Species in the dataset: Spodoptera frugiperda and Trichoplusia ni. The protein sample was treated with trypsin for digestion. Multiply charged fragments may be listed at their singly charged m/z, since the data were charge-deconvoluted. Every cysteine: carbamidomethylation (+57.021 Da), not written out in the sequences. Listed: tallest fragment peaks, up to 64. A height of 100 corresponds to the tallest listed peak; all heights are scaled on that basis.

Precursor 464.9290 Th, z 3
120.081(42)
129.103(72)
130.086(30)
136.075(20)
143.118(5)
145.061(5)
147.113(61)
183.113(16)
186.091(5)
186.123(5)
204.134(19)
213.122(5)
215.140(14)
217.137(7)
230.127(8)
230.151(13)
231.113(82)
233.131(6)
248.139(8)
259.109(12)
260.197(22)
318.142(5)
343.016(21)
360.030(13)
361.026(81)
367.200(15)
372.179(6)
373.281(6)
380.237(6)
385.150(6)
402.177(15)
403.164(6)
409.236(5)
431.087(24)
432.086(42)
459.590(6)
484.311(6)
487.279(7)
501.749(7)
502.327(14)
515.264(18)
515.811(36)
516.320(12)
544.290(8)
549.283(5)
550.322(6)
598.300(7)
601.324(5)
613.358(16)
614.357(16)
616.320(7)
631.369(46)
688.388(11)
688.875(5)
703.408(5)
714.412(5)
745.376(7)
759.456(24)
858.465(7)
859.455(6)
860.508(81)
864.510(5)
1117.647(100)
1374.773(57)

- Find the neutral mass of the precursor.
  1391.765 Da, where the mass equals 3 times (m/z − 1.00728).

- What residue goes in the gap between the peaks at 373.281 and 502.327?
  Observed difference: 129.046. Matching residue: glutamate (E). Residue mass: 129.043.

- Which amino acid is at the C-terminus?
  It is lysine (K).

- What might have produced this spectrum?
  QFSGLTKEELLK
Match probability: 99%

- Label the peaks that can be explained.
  120.081 Imm-F | 129.103 y1-H2O | 130.086 y1-NH3 | 145.061 internal SG | 147.113 y1 | 215.140 internal LT | 230.151 internal TK | 248.139 a2 | 259.109 b2-NH3 | 260.197 y2 | 372.179 internal EEL | 373.281 y3 | 380.237 y6++ | 402.177 b4-H2O | 403.164 b4-NH3 | 484.311 y4-H2O | 501.749 b9-H2O++ | 502.327 y4 | 515.264 b5-H2O | 515.811 y9++ | 550.322 y10-H2O++ | 613.358 y5-H2O | 631.369 y5 | 759.456 y6 | 860.508 y7 | 1117.647 y10

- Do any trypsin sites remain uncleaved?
  The sequence shows 1: after K7.

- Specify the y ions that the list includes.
  y1, y2, y3, y4, y5, y6, y7, y9 and y10.